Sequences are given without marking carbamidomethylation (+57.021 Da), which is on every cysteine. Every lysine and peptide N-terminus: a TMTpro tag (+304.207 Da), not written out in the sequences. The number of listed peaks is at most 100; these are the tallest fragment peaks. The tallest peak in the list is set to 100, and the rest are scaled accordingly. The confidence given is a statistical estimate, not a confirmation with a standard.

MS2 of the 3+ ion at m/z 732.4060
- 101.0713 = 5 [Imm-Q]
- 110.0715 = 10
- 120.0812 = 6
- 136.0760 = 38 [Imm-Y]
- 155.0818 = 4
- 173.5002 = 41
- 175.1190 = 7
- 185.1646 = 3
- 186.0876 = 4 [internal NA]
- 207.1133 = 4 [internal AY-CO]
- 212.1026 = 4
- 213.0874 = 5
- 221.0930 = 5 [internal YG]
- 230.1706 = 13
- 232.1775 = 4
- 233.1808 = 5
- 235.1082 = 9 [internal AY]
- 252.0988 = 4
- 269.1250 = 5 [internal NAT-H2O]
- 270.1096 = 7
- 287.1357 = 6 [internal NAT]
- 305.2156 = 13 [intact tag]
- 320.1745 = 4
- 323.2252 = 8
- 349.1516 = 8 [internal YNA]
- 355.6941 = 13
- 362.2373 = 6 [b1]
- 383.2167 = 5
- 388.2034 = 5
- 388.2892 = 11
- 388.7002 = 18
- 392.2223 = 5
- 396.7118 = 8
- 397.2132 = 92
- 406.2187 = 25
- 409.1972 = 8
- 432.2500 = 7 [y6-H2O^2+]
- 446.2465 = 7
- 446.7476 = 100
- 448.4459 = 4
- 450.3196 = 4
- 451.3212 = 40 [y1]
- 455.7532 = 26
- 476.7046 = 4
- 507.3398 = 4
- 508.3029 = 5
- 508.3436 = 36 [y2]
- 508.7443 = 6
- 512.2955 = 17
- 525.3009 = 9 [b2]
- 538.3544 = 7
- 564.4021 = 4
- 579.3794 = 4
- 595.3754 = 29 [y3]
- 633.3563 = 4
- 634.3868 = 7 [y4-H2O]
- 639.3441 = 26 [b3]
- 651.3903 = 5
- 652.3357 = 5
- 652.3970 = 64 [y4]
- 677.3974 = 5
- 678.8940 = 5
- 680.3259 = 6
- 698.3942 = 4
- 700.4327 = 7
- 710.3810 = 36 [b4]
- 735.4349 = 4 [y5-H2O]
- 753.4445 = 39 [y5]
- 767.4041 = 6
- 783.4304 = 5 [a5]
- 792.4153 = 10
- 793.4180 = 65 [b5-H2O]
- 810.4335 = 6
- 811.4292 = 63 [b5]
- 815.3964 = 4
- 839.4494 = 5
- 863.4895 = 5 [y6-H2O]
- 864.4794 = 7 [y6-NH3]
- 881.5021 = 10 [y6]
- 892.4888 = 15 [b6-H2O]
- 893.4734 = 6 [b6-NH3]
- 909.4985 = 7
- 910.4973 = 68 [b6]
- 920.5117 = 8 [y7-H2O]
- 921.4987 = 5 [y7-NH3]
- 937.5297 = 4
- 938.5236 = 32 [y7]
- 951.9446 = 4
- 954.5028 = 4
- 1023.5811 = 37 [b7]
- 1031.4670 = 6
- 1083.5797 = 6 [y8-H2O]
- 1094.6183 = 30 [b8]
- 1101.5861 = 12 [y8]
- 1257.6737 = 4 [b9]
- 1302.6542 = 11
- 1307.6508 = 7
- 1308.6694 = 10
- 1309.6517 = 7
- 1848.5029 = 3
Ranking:
  GYNATVLAYGQTGSGK | 99%
Modifications: only the fixed ones | Chemical formula: C85[13C]14H157N21[15N]4O30 | Precursor mass error: +3.8 ppm | Explained intensity: 55% | Measured neutral mass: 2194.196 Da | Residues the ladder does not order: none

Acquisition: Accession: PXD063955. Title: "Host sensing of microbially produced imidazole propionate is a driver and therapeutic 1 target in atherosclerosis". organism=Mus musculus. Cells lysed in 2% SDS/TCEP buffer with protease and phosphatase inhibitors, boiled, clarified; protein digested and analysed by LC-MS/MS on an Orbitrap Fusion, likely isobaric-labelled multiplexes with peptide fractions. The protein sample was treated with trypsin for digestion. Fragment spectra were generated by HCD and measured on Orbitrap Fusion.